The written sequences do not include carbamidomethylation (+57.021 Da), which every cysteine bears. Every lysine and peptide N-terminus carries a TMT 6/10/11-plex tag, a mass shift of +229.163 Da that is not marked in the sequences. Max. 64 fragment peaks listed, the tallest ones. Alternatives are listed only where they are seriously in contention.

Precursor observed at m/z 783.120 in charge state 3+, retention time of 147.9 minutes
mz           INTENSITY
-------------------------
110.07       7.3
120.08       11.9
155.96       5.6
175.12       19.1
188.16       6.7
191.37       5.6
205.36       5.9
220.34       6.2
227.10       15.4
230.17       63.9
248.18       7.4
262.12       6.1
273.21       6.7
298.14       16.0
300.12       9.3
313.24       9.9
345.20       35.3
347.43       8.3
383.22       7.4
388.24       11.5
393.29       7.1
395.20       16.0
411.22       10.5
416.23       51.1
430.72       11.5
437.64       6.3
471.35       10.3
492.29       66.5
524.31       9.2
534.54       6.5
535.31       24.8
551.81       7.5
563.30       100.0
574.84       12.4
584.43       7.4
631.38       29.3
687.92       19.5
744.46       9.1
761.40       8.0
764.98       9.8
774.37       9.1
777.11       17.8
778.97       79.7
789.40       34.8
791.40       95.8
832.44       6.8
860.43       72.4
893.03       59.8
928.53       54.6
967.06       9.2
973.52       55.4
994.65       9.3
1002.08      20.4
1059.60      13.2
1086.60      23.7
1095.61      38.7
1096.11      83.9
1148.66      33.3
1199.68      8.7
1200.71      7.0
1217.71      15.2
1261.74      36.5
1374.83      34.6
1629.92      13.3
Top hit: DAFPEAIIIKPSDIFGR (0.99)
Elemental formula: C104[13C]8H177N23[15N]2O29 | Monoisotopic mass: 2346.3353 Da | Cleavages seen: 11 of 16 | Order taken from the database: P4-E5, P11-D13, I14-G16
Peak assignments: 175.12: y1; 492.29: y4; 791.40: y7; 1148.66: y8; 574.84: y8^2+; 1261.74: y9; 631.38: y9^2+; 1374.83: y10; 687.92: y10^2+; 744.46: y11^2+; 893.03: y14^2+; 1002.08: y16^2+; 345.20: b1; 416.23: b2; 563.30: b3; 789.40: b5; 860.43: b6; 973.52: b7; 1086.60: b8; 1199.68: b9; 778.97: b10^2+; 928.53: b13^2+; 774.37: y7-NH3; 388.24: a2; 535.31: a3; 761.40: a5; 832.44: a6; 777.11: precursor-H2O^3+; 227.10: PE internal; 298.14: PEA internal; 300.12: PSD internal; 411.22: PEAI internal; 471.35: IK internal; 524.31: PEAII internal; 584.43: IIK internal; 120.08: F immonium; 230.17: whole tag

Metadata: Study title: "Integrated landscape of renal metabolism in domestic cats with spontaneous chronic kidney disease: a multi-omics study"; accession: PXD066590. The sample originates from Felis catus. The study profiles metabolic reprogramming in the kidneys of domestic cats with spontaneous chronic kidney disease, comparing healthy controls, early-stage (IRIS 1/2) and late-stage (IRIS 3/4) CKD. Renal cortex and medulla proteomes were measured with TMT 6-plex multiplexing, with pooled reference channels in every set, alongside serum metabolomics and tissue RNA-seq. Experimental condition: material: kidney medulla. Enzymatic digestion was performed using trypsin. The data come from Orbitrap Fusion Lumos.